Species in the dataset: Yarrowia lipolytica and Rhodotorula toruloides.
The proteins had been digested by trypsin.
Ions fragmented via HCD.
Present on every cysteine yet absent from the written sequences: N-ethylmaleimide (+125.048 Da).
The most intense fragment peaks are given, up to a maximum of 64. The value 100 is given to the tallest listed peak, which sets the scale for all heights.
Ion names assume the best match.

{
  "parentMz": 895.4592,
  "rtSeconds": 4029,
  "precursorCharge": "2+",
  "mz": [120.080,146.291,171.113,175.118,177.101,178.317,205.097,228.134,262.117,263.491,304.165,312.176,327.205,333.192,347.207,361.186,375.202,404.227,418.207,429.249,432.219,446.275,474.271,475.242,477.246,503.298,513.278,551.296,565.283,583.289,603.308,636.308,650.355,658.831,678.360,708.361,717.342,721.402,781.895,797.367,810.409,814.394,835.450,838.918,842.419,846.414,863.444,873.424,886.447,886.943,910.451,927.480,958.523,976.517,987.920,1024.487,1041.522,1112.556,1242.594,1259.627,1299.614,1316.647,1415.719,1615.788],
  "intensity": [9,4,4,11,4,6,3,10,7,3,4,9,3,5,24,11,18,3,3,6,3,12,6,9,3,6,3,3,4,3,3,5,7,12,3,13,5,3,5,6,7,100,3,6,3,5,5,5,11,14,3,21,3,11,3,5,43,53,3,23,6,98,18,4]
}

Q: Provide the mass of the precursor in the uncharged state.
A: The value is 1788.904 Da, the product of (m/z − 1.00728) and 2.

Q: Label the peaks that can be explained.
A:
immonium F 120.080
b2 171.113
y1 175.118
internal-GF-CO 177.101
internal-GF 205.097
b3 228.134
internal-GGF 262.117
internal-GFV 304.165
y2 312.176
a4 347.207
internal-GGFV 361.186
b4 375.202
a5 446.275
b5 474.271
y3 475.242
b6-H2O 513.278
y11^2 658.831
b7 678.360
y12^2 708.361
y5 717.342
y13^2 781.895
y6-NH3 797.367
y14^2 810.409
y6 814.394
a9 835.450
y15^2 838.918
b9-NH3 846.414
b9 863.444
parent-H2O^2 886.447
parent-NH3^2 886.943
y7-NH3 910.451
y7 927.480
b10-H2O 958.523
b10 976.517
y8-NH3 1024.487
y8 1041.522
y9 1112.556
y10-NH3 1242.594
y10 1259.627
y11-NH3 1299.614
y11 1316.647
y12 1415.719
b15 1615.788

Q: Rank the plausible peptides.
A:
  LGGFVGFANLPNQYHR - 99%

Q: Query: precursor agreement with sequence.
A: The error is -1.2 ppm, given a calculated m/z of 895.4603.

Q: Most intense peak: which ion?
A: The peak at m/z 814.394 is assigned to y6, which represents the last 6 residues (PNQYHR), charge 1+.

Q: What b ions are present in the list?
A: b2, b3, b4, b5, b7, b9, b10 and b15.

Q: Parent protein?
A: Septin AspB (Rt10032_c07g3368, A0A511KG46, Rhodotorula toruloides), residues 24 to 39 (shared; other genes: 2).